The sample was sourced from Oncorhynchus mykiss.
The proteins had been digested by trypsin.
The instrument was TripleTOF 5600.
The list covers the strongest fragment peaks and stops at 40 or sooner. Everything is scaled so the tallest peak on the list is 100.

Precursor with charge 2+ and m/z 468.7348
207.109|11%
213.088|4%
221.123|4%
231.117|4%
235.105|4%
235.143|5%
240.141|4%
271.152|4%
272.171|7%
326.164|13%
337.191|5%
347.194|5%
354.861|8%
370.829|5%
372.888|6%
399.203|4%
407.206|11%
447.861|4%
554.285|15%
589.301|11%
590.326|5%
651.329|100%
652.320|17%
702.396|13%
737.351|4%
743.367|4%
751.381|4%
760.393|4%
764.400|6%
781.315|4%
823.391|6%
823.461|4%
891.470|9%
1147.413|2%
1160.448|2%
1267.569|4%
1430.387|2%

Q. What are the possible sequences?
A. GDLPFTMR (prob. 98%)

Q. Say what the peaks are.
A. 326.164 y5^2+; 407.206 y3; 554.285 y4; 651.329 y5; 764.400 y6

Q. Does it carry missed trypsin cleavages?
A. Zero missed sites.

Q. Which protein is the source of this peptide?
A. Myosin-9 (LOC110486511, A0A8C7RA30), residues 1942 to 1949 (shared; other genes: 3).

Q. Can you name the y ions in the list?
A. y3, y4, y5 and y6.

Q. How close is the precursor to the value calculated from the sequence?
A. Referenced to the computed m/z of 468.7340, the error is +1.7 ppm.